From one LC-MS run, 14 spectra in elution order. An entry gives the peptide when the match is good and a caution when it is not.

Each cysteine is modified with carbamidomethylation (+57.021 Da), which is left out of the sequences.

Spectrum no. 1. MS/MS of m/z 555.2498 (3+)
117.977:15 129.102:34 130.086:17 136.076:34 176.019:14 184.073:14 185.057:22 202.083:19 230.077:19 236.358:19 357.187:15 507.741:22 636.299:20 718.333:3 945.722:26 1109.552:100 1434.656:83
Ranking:
  NDYEKGEDDKWHK (fairly high)
Calculated mass: 1662.7274 Da; Mass error: +0.1 ppm; Bonds covered: 4 of 12; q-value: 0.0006; Precursor neutral mass: 1662.728 Da
Matched peaks:
117.977 15 none
129.102 34 y1-H2O
130.086 17 y1-NH3
136.076 34 immonium Y
176.019 14 none
184.073 14 none
185.057 22 none
202.083 19 a2
230.077 19 b2
236.358 19 none
357.187 15 y5²⁺
507.741 22 y8²⁺
636.299 20 y10²⁺
718.333 3 none
945.722 26 none
1109.552 100 none
1434.656 83 y11

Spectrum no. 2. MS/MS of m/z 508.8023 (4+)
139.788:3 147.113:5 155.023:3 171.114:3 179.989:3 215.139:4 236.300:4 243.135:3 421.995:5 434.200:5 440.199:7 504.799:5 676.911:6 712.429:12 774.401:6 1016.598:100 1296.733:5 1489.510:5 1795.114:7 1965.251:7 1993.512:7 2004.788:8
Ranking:
  FVAEKLSIKPGQDVLFLK (low)
Precursor neutral mass: 2031.180 Da
Matched peaks:
139.788 3 none
147.113 5 y1
155.023 3 none
171.114 3 internal VA
179.989 3 none
215.139 4 none
236.300 4 none
243.135 3 none
421.995 5 none
434.200 5 none
440.199 7 none
504.799 5 none
676.911 6 none
712.429 12 none
774.401 6 none
1016.598 100 b9
1296.733 5 none
1489.510 5 none
1795.114 7 none
1965.251 7 none
1993.512 7 none
2004.788 8 none

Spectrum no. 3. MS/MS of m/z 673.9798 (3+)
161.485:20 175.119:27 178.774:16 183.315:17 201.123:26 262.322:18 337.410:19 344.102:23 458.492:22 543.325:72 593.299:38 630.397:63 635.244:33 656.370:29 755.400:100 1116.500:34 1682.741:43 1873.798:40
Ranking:
  QSGCTTVAVSCNPDSPIAR (fairly high)
Calculated mass: 2018.9150 Da; Mass error: +1.3 ppm; Bonds covered: 5 of 18; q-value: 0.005; Precursor neutral mass: 2018.918 Da
Matched peaks:
161.485 20 none
175.119 27 y1
178.774 16 none
183.315 17 none
201.123 26 internal TV
262.322 18 none
337.410 19 none
344.102 23 none
458.492 22 none
543.325 72 y5
593.299 38 none
630.397 63 none
635.244 33 b6
656.370 29 none
755.400 100 y7
1116.500 34 y10
1682.741 43 none
1873.798 40 none

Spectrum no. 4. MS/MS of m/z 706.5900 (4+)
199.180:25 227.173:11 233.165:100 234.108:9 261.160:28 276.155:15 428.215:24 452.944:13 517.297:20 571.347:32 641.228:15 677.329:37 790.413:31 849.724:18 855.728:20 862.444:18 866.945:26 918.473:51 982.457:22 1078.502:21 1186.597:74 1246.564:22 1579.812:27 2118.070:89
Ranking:
  FIATNPDTHGRGFYPACGALCAGIEK (fairly high)
Calculated mass: 2822.3269 Da; Mass error: +1.4 ppm; Bonds covered: 7 of 25; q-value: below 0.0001; Precursor neutral mass: 2822.331 Da
Matched peaks:
199.180 25 none
227.173 11 none
233.165 100 a2
234.108 9 none
261.160 28 b2
276.155 15 y2
428.215 24 none
452.944 13 none
517.297 20 y5
571.347 32 none
641.228 15 none
677.329 37 y6
790.413 31 y7
849.724 18 none
855.728 20 none
862.444 18 none
866.945 26 none
918.473 51 y9
982.457 22 none
1078.502 21 y10
1186.597 74 none
1246.564 22 none
1579.812 27 none
2118.070 89 none

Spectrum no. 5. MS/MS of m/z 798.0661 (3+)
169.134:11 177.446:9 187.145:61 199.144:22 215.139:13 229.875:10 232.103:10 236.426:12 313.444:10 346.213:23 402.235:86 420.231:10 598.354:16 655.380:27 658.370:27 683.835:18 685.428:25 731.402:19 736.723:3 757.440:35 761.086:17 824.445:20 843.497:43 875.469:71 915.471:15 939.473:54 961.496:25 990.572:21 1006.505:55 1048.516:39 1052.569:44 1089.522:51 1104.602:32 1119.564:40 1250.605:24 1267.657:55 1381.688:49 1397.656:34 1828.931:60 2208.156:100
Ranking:
  IRSMAVVGCDPSIMGYGPVPASK (fairly high)
Calculated mass: 2391.1749 Da; Mass error: +0.7 ppm; Bonds covered: 8 of 22; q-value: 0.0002; Precursor neutral mass: 2391.176 Da
Matched peaks:
169.134 11 none
177.446 9 none
187.145 61 none
199.144 22 none
215.139 13 none
229.875 10 none
232.103 10 none
236.426 12 none
313.444 10 none
346.213 23 none
402.235 86 y4
420.231 10 none
598.354 16 y6
655.380 27 y7
658.370 27 b6
683.835 18 none
685.428 25 none
731.402 19 none
736.723 3 none
757.440 35 b7
761.086 17 none
824.445 20 none
843.497 43 none
875.469 71 y9
915.471 15 none
939.473 54 none
961.496 25 none
990.572 21 none
1006.505 55 y10
1048.516 39 none
1052.569 44 none
1089.522 51 b10
1104.602 32 none
1119.564 40 none
1250.605 24 none
1267.657 55 none
1381.688 49 none
1397.656 34 none
1828.931 60 none
2208.156 100 none

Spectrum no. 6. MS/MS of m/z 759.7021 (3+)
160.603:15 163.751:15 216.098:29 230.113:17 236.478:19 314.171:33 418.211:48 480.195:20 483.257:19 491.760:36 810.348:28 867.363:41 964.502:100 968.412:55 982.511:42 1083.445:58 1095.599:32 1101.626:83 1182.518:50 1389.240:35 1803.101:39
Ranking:
  RVEPWNVTLVDTGDSSMTGGR (fairly high)
Calculated mass: 2276.0855 Da; Mass error: -0.5 ppm; Bonds covered: 6 of 20; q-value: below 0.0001; Precursor neutral mass: 2276.084 Da
Matched peaks:
160.603 15 none
163.751 15 none
216.098 29 internal TGG
230.113 17 none
236.478 19 none
314.171 33 none
418.211 48 none
480.195 20 none
483.257 19 none
491.760 36 b8²⁺
810.348 28 y8
867.363 41 y9
964.502 100 b8-H2O
968.412 55 y10
982.511 42 b8
1083.445 58 y11
1095.599 32 b9
1101.626 83 none
1182.518 50 y12
1389.240 35 none
1803.101 39 none

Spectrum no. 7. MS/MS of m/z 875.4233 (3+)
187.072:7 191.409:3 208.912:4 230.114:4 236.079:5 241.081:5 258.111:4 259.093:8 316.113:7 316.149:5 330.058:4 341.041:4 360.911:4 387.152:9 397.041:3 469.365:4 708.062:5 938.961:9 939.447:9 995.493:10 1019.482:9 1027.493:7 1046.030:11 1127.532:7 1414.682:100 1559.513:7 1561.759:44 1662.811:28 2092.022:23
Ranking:
  AGEEFTIDVTFPEEYHAENLKGK (fairly high)
Calculated mass: 2623.2442 Da; Mass error: +1.5 ppm; Bonds covered: 8 of 22; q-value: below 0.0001; Precursor neutral mass: 2623.248 Da
Matched peaks:
187.072 7 internal GE
191.409 3 none
208.912 4 none
230.114 4 a3
236.079 5 none
241.081 5 internal EE-H2O
258.111 4 b3
259.093 8 internal EE
316.113 7 internal GEE
316.149 5 internal DVT
330.058 4 none
341.041 4 none
360.911 4 none
387.152 9 b4
397.041 3 none
469.365 4 none
708.062 5 none
938.961 9 y16²⁺
939.447 9 none
995.493 10 y17²⁺
1019.482 9 none
1027.493 7 none
1046.030 11 y18²⁺
1127.532 7 none
1414.682 100 y12
1559.513 7 none
1561.759 44 y13
1662.811 28 y14
2092.022 23 none

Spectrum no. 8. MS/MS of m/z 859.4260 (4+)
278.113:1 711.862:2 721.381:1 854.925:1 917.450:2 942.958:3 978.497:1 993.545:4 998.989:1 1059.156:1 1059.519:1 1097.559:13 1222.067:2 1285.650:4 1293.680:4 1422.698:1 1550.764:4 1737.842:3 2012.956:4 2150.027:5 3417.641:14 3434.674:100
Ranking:
  [-17.0265]-QFTINVGRDGTIHQFSAVEQDDQRSAYQLK (low)
Precursor neutral mass: 3433.675 Da
Matched peaks:
278.113 1 none
711.862 2 b13²⁺
721.381 1 none
854.925 1 prec-H2O⁴⁺
917.450 2 none
942.958 3 y16²⁺
978.497 1 none
993.545 4 y8
998.989 1 none
1059.156 1 b28³⁺
1059.519 1 y28³⁺
1097.559 13 none
1222.067 2 none
1285.650 4 b12
1293.680 4 none
1422.698 1 b13
1550.764 4 b14
1737.842 3 y15
2012.956 4 y17
2150.027 5 y18
3417.641 14 none
3434.674 100 prec

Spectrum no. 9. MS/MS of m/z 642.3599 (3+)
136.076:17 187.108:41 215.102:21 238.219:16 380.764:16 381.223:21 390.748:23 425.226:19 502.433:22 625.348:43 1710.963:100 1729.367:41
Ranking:
  DVAIVRIEQLYPFPHK (low)
Precursor neutral mass: 1924.058 Da
Matched peaks:
136.076 17 immonium Y
187.108 41 a2
215.102 21 b2
238.219 16 none
380.764 16 none
381.223 21 y3
390.748 23 none
425.226 19 none
502.433 22 none
625.348 43 y5
1710.963 100 y14
1729.367 41 none

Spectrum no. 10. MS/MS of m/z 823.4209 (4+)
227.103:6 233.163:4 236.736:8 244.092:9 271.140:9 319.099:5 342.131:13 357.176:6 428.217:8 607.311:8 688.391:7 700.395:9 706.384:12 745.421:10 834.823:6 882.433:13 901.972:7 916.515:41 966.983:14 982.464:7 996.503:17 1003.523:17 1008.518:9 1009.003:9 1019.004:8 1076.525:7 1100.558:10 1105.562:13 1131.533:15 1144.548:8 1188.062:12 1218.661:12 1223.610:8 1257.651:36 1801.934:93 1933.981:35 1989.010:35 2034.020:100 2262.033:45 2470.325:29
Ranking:
  FLVGRDGQVVQRFSPDMTPEDPIVMESIK (fairly high)
Calculated mass: 3289.6475 Da; Mass error: +2.1 ppm; Bonds covered: 7 of 28; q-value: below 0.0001; Precursor neutral mass: 3289.654 Da
Matched peaks:
227.103 6 internal PE
233.163 4 a2
236.736 8 none
244.092 9 none
271.140 9 none
319.099 5 none
342.131 13 internal PED
357.176 6 none
428.217 8 none
607.311 8 y5
688.391 7 b6
700.395 9 none
706.384 12 y6
745.421 10 none
834.823 6 none
882.433 13 none
901.972 7 none
916.515 41 y8
966.983 14 b17²⁺
982.464 7 none
996.503 17 none
1003.523 17 none
1008.518 9 b18-H2O²⁺
1009.003 9 b18-NH3²⁺
1019.004 8 none
1076.525 7 none
1100.558 10 none
1105.562 13 none
1131.533 15 none
1144.548 8 none
1188.062 12 b21²⁺
1218.661 12 none
1223.610 8 none
1257.651 36 y11
1801.934 93 b16
1933.981 35 none
1989.010 35 none
2034.020 100 b18
2262.033 45 none
2470.325 29 none

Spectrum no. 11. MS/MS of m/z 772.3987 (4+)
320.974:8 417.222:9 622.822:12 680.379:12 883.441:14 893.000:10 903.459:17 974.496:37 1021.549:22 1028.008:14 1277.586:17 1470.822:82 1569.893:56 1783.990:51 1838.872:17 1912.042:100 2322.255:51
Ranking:
  GFSGEDATPALEGADVVLISAGVARKPGMDR (low)
Precursor neutral mass: 3085.566 Da
Matched peaks:
320.974 8 none
417.222 9 none
622.822 12 y12²⁺
680.379 12 none
883.441 14 none
893.000 10 none
903.459 17 none
974.496 37 none
1021.549 22 none
1028.008 14 none
1277.586 17 none
1470.822 82 y14
1569.893 56 y15
1783.990 51 y17
1838.872 17 none
1912.042 100 y19
2322.255 51 y23

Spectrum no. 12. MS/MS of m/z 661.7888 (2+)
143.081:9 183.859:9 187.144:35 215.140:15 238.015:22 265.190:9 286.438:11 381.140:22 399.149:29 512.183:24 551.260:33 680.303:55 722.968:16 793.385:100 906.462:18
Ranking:
  [-17.0265]-QAESMLESMASR (fairly high)
Calculated mass: 1321.5642 Da; Mass error: -0.9 ppm; Bonds covered: 4 of 11; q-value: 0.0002; Precursor neutral mass: 1321.563 Da
Matched peaks:
143.081 9 none
183.859 9 none
187.144 35 none
215.140 15 none
238.015 22 none
265.190 9 none
286.438 11 none
381.140 22 b4-H2O
399.149 29 b4
512.183 24 b5-H2O
551.260 33 y5
680.303 55 y6
722.968 16 none
793.385 100 y7
906.462 18 none

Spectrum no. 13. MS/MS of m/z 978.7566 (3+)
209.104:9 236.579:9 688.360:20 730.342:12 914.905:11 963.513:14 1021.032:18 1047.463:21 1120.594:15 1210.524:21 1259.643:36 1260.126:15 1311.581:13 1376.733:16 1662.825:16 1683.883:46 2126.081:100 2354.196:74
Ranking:
  DAYSFHTSQESLQETYDAMYAAYSR (low)
Precursor neutral mass: 2933.248 Da
Matched peaks:
209.104 9 none
236.579 9 none
688.360 20 none
730.342 12 y6
914.905 11 none
963.513 14 none
1021.032 18 none
1047.463 21 y9
1120.594 15 none
1210.524 21 y10
1259.643 36 none
1260.126 15 none
1311.581 13 y11
1376.733 16 none
1662.825 16 none
1683.883 46 none
2126.081 100 none
2354.196 74 none

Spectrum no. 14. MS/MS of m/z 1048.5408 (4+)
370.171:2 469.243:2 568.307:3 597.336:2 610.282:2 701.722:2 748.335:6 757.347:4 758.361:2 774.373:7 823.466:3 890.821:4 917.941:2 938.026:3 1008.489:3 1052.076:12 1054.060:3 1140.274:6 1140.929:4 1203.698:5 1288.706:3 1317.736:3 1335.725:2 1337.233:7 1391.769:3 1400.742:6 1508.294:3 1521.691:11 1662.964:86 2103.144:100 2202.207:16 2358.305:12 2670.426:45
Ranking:
  AGIEAANFPFCTIEPNTGVVPMPDPRLDQLAEIVKPQR (low)
Precursor neutral mass: 4190.134 Da
Matched peaks:
370.171 2 internal PNTG
469.243 2 internal PNTGV
568.307 3 internal PNTGVV
597.336 2 none
610.282 2 b7-NH3
701.722 2 y18³⁺
748.335 6 internal PFCTIE
757.347 4 b8-NH3
758.361 2 none
774.373 7 b8
823.466 3 y14-NH3²⁺
890.821 4 y24³⁺
917.941 2 none
938.026 3 y16²⁺
1008.489 3 none
1052.076 12 y18²⁺
1054.060 3 none
1140.274 6 none
1140.929 4 none
1203.698 5 none
1288.706 3 none
1317.736 3 none
1335.725 2 y24²⁺
1337.233 7 none
1391.769 3 none
1400.742 6 none
1508.294 3 none
1521.691 11 b14
1662.964 86 y14
2103.144 100 y18
2202.207 16 y19
2358.305 12 y21
2670.426 45 y24

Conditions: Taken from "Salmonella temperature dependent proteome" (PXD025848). The biological source of the sample is Salmonella enterica subsp. enterica serovar Typhimurium str. 14028S. Conditions of this sample: strain: 14028s (NCTC 12023); genotype: wild type; material: whole cell lysate; treatment: growth temperature 20 °C; medium: LB medium. The peptides result from digestion with trypsin. Instrument used: Q Exactive.